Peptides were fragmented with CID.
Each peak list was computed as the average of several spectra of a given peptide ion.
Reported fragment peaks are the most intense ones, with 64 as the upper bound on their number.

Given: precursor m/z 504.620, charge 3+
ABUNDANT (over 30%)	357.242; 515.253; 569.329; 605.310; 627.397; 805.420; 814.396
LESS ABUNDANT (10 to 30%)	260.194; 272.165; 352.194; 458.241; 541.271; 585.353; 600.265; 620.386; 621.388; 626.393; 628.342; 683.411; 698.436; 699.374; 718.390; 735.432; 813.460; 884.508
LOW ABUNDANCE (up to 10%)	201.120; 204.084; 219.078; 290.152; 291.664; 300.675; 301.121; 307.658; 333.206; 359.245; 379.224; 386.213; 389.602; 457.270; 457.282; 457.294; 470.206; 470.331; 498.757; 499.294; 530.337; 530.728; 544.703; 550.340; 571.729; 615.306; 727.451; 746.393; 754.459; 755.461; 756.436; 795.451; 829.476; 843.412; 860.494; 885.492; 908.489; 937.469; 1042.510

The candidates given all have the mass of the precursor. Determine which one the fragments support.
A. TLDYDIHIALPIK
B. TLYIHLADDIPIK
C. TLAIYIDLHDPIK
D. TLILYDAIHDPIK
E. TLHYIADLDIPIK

The answer is E. Matched b and y ion counts: 4 for A, 8 for B, 2 for C, 3 for D and 14 for E.

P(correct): 0.99
Matched peaks:
260.194 → y2
352.194 → b3
357.242 → y3
470.331 → y4
499.294 → y9++
515.253 → b4
585.353 → y5
628.342 → b5
698.436 → y6
699.374 → b6
795.451 → y7-H2O
813.460 → y7
814.396 → b7
884.508 → y8
1042.510 → b9